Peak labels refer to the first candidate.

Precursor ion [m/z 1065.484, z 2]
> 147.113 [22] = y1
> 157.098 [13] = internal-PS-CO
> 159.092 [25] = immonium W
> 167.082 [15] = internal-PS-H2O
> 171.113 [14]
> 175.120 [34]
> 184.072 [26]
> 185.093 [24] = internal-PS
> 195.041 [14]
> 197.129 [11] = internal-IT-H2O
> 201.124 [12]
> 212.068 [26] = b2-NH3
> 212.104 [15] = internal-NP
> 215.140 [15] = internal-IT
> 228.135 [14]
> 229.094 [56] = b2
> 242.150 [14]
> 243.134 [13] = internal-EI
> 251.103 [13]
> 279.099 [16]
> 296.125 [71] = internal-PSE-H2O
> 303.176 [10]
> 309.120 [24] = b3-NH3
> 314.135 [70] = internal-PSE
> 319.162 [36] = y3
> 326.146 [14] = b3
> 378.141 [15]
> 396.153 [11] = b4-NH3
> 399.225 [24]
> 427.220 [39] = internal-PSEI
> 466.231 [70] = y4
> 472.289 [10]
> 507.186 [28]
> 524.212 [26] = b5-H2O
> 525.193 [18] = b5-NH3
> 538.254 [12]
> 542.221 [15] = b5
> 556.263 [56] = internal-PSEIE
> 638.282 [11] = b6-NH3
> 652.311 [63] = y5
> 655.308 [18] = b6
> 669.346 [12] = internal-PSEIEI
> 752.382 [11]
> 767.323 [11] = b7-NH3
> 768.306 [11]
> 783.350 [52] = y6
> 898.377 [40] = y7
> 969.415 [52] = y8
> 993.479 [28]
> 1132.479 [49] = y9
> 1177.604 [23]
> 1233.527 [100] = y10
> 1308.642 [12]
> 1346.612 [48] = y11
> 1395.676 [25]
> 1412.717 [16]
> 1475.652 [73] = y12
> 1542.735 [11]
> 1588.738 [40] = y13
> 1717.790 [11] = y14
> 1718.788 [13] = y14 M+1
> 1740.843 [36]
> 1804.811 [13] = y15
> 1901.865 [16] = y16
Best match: NNPSEIEITYADMWFGDK - 99%
Molecular formula: C95H136N22O32S | Monoisotopic mass: 2128.9412 Da | Share of listed intensity explained: 75% | Bonds covered: 15 of 17 | Measured neutral mass: 2128.953 Da

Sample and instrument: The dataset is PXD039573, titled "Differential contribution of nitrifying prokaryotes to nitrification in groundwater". Sample details: material: groundwater filter biomass (0.2 µm); setting: karstic carbonate rock aquifer groundwater; extract: phenol-chloroform protein extract, in-gel tryptic digest. The proteins were cleaved with trypsin. MS/MS on Q Exactive HF, fragmentation by HCD.